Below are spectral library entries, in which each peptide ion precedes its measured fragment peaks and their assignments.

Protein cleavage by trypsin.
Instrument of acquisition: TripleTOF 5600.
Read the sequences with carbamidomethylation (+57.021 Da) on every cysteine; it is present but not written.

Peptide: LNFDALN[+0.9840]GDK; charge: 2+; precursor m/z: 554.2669
434.187/100 (y4+)
880.405/90 (y8+)
618.309/55 (y6+)
319.160/51 (y3+)
228.135/50 (b2+)
733.321/38
263.103/28 (int. FD)
120.081/28 (imm. F)
547.268/28 (y5+)
994.440/27 (y9+)
262.130/27
211.110/27 (b2-NH3+)
183.112/25
330.183/23
334.146/20
417.159/20 (y4-NH3+)
129.104/20
147.116/18
416.183/17 (y4-H2O+)
1107.524/16 (prec+)
473.201/15 (b4-NH3+)
519.235/15
234.127/15
245.092/14
217.098/14
130.088/12 (y1-NH3+)
360.126/12
173.060/10
715.318/9 (y7-H2O+)
977.412/9 (y9-NH3+)
375.205/9 (b3+)
862.387/9 (y8-H2O+)
529.253/8 (y5-H2O+)
383.108/8
544.235/7 (b5-NH3+)
600.310/4 (y6-H2O+)
657.338/4
1005.406/4
977.487/3
600.262/3
Probability: 99%